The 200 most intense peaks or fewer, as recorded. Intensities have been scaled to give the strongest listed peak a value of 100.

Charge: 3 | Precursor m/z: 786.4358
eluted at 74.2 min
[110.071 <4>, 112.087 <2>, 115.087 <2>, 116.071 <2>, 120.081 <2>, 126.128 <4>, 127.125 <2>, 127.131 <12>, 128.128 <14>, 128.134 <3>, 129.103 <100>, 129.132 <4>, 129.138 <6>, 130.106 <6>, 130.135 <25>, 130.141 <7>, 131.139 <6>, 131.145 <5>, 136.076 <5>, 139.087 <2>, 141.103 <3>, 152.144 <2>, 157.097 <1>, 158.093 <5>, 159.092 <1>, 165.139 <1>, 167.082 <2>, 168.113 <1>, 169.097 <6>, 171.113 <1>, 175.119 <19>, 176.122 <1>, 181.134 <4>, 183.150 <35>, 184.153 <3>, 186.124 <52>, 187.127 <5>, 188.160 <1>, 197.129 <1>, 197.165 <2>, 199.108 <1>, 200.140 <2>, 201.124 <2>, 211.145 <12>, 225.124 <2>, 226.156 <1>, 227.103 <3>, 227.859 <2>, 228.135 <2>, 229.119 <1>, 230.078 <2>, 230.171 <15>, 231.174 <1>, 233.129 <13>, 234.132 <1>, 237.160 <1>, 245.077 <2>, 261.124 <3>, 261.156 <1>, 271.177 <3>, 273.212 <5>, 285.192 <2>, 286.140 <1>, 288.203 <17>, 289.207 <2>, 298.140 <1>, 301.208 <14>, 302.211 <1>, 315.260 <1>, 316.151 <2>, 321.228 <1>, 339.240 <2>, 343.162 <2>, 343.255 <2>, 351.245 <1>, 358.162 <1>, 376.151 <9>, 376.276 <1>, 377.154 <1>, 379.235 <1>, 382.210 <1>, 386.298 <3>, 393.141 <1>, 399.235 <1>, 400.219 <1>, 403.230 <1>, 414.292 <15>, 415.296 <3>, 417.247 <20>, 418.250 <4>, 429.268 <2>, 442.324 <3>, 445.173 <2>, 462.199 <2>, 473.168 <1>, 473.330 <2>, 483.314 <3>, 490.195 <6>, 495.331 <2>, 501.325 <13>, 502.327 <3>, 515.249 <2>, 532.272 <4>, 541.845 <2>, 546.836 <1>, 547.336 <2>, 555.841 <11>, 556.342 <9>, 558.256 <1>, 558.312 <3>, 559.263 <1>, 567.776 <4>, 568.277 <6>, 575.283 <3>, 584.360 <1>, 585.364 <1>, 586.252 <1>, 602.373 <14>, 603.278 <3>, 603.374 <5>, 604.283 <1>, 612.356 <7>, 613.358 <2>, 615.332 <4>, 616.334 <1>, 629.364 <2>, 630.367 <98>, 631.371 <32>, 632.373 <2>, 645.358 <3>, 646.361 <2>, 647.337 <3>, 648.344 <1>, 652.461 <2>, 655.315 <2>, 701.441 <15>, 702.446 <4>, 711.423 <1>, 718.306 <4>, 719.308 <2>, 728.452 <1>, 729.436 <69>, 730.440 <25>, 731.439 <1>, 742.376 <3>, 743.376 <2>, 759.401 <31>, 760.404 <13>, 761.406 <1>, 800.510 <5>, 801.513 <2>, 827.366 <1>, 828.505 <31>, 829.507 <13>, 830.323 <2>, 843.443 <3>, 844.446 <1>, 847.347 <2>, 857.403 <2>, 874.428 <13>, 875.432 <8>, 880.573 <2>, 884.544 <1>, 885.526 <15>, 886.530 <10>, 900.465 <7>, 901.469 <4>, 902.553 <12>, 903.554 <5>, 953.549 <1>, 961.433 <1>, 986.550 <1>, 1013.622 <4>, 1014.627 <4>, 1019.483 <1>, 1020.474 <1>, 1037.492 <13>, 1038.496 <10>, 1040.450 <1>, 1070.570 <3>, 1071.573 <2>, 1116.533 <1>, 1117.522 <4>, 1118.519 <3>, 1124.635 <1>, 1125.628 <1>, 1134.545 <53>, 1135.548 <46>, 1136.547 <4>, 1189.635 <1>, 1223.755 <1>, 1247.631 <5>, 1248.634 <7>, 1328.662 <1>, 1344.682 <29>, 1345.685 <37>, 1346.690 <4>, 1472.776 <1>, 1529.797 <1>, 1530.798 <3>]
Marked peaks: 112.09 Imm-R-NH3, 126.13 reporter, 127.13 reporter, 127.13 reporter, 128.13 reporter, 128.13 reporter, 129.13 reporter, 129.14 reporter, 130.14 reporter, 130.14 reporter, 131.14 reporter, 131.15 reporter, 136.08 Imm-Y, 158.09 y1-NH3+, 175.12 y1+, 176.12 y1+ 13C, 230.17 whole tag, 231.17 whole tag 13C, 271.18 y2-NH3+, 288.20 y2+, 289.21 y2+ 13C, 298.14 internal SEV-H2O, 316.15 internal SEV, 343.16 internal DNL, 358.16 internal LDE, 376.15 internal PYD, 377.15 internal PYD 13C, 393.14 internal YDN, 399.24 y3-H2O+, 400.22 y3-NH3+, 417.25 y3+, 418.25 y3+ 13C, 490.20 internal PYDN, 515.25 y4-NH3+, 532.27 y4+, 546.84 b9-H2O++, 555.84 b9++, 556.34 b9++ 13C, 559.26 y9-NH3++, 567.78 y9++, 568.28 y9++ 13C, 603.28 internal PYDNL, 604.28 internal PYDNL 13C, 645.36 y5+, 646.36 y5+ 13C, 718.31 internal PYDNLD, 719.31 internal PYDNLD 13C, 742.38 y6-NH3+, 743.38 y6-NH3+ 13C, 759.40 y6+, 760.40 y6+ 13C, 761.41 y6+ 13C2, 857.40 y7-NH3+, 874.43 y7+, 875.43 y7+ 13C, 1013.62 b8+, 1014.63 b8+ 13C, 1019.48 y8-H2O+, 1037.49 y8+, 1038.50 y8+ 13C, 1116.53 y9-H2O+, 1117.52 y9-NH3+, 1118.52 y9-NH3+ 13C, 1134.55 y9+, 1135.55 y9+ 13C, 1136.55 y9+ 13C2, 1223.76 b10+, 1247.63 y10+, 1248.63 y10+ 13C, 1344.68 y11+, 1345.69 y11+ 13C, 1346.69 y11+ 13C2
First choice: ALSEVVGK[TMT6plex]PLPYDNLDELR [0.99]
Mods: a TMT 6/10/11-plex tag on K8 | Molecular formula: C103[13C]4H174N25[15N]O33 | Monoisotopic mass: 2356.2841 Da | Bond coverage: 11 of 18 | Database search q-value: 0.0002 | Measured neutral mass: 2356.286 Da | Stretches of unproven order: A1-K8

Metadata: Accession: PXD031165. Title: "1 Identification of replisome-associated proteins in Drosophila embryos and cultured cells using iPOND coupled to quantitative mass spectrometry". The sample derives from Drosophila melanogaster. Experimental condition: extract: iPOND streptavidin pull-down of EdU-labelled nascent chromatin; multiplexed conditions: EdU pulse and thymidine chase replicates. Protease used: trypsin. Ion dissociation was performed by HCD.